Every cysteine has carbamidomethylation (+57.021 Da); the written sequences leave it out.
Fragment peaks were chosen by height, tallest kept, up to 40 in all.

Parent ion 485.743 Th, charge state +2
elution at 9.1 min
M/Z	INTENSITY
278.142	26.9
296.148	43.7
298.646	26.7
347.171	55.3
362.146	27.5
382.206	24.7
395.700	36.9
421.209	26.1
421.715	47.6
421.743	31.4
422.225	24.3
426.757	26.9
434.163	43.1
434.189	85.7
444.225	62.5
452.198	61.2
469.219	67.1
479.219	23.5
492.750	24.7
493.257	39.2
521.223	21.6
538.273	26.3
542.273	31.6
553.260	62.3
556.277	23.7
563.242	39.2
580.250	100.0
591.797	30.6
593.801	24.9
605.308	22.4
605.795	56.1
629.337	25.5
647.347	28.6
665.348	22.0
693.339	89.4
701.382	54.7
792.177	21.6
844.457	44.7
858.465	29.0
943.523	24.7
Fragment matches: 693.34 -> b5 | 434.19 -> b3-H2O | 452.20 -> b3 | 347.17 -> b5++ | 296.15 -> a2 | 563.24 -> b4-NH3 | 647.35 -> y5 | 665.35 -> a5
Peptide candidates:
1) HWQQLMK, medium

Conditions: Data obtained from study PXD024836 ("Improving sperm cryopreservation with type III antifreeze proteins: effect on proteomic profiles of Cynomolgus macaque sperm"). Recorded for this sample: organism: Macaca fascicularis; material: sperm. The protease here was trypsin. Recorded on timsTOF Pro.